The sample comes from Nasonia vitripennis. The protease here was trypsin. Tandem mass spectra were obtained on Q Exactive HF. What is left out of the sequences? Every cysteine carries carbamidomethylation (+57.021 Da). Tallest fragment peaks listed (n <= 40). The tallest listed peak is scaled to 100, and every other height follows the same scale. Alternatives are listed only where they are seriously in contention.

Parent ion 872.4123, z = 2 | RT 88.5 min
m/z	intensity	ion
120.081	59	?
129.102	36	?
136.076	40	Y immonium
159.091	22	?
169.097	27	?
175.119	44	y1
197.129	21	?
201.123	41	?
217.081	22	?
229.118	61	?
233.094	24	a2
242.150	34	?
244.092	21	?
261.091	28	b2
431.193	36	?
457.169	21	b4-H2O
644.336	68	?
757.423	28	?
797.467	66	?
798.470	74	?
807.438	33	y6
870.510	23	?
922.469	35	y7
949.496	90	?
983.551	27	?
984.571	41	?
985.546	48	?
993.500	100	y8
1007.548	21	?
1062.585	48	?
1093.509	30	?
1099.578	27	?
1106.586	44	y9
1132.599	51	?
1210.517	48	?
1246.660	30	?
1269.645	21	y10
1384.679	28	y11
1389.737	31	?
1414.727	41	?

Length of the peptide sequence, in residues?
Residue count: 14.

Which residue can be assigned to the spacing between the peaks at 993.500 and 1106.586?
Here the gap is 113.086, a match for leucine or isoleucine (L/I) with its residue mass of 113.084.

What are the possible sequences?
  EMVDYIADYLENIR 90%

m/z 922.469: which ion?
m/z 922.469 = y7; the last 7 residues (DYLENIR), charge 1+.